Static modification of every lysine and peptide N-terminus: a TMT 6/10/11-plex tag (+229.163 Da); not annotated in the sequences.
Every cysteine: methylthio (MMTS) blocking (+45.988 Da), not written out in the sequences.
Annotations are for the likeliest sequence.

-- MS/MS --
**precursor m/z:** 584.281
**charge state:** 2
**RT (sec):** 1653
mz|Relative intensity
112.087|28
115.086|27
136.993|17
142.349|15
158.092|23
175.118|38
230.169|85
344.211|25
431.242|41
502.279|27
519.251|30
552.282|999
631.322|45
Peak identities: y1 at 175.118; b1 at 344.211; b2 at 431.242; b3 at 502.279; b4 at 631.322; y1-NH3 at 158.092; precursor-CH4SO++ at 552.282; immonium R-NH3 at 112.087; cleaved tag at 230.169
Peptide call: NSAESAGM[Oxidation]R
Probability correct: 90%
PTMs: oxidation on M8
Chemical formula: C42[13C]4H79N14[15N]O18S
Monoisotopic mass: 1166.5553 Da
Matched intensity: 94%
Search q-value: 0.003
Protein: Xaa-Pro aminopeptidase 1 (Xpnpep1, O54975)
Residues: 323-331
Organism: Rattus norvegicus
Measured neutral mass: 1166.547 Da
Stretches of unproven order: S5-M8

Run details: Organisms in this study: Mus musculus and Rattus norvegicus. The digestion used trypsin. Analysis was carried out on Q Exactive HF.